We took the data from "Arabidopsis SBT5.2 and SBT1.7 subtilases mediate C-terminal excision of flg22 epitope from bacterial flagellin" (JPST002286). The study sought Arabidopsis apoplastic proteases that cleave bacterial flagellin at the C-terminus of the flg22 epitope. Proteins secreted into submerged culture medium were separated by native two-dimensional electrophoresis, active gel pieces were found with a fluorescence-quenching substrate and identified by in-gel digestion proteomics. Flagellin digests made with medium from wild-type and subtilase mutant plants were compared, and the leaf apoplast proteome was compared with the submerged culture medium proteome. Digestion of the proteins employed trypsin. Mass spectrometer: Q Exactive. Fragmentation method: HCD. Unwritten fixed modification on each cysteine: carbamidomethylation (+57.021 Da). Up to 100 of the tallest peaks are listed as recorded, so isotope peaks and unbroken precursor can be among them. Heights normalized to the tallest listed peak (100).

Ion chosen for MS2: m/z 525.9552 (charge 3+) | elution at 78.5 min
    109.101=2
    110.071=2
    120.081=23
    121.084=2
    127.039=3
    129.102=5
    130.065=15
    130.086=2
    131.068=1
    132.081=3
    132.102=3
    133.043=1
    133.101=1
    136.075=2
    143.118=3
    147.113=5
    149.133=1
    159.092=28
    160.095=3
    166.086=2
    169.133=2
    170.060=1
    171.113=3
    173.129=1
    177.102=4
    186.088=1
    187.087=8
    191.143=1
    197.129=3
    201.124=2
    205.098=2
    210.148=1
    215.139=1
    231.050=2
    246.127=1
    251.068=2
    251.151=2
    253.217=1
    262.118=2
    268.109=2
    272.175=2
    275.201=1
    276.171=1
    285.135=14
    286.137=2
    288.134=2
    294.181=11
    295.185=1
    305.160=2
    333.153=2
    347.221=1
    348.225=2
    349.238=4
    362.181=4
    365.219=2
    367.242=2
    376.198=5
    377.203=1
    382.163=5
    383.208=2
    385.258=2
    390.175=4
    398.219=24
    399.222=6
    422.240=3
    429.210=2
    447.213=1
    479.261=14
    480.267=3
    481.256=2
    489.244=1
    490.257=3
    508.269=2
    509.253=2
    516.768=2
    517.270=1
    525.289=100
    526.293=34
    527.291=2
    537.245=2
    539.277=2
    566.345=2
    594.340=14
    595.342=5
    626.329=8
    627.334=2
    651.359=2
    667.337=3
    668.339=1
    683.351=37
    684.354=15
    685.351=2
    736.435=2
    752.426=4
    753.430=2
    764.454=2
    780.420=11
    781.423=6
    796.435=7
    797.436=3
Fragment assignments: H immonium (110.07), F immonium (120.08), F immonium 13C (121.08), y1-H2O (129.10), y1-NH3 (130.09), int. LG-CO (143.12), y1 (147.11), W immonium (159.09), W immonium 13C (160.10), int. PV-CO (169.13), int. LG (171.11), int. GF-CO (177.10), int. GGA (186.09), int. PV (197.13), int. GF (205.10), int. HL (251.15), int. GFG (262.12), y2-H2O (276.17), b2 (285.14), b2 13C (286.14), y2 (294.18), y2 13C (295.19), int. FGGA (333.15), y3 (365.22), int. PVW (383.21), b3 (398.22), b3 13C (399.22), y4 (422.24), y5 (479.26), y5 13C (480.27), a5 (566.35), b5 (594.34), b5 13C (595.34), y6 (626.33), y6 13C (627.33), y7 (683.35), y7 13C (684.35), y7 13C2 (685.35), a6 (752.43), a6 13C (753.43), b6 (780.42), b6 13C (781.42), y8 (796.44), y8 13C (797.44)
Best candidate: FHLPVWLGFGGAFK - secure
Mods: none
Elemental formula: C81H110N18O15
Calculated monoisotopic mass: 1574.8398 Da
Mass error: +2.5 ppm
Bond coverage: 11 of 13
Residues whose order the peaks leave open: F1-H2, P4-V5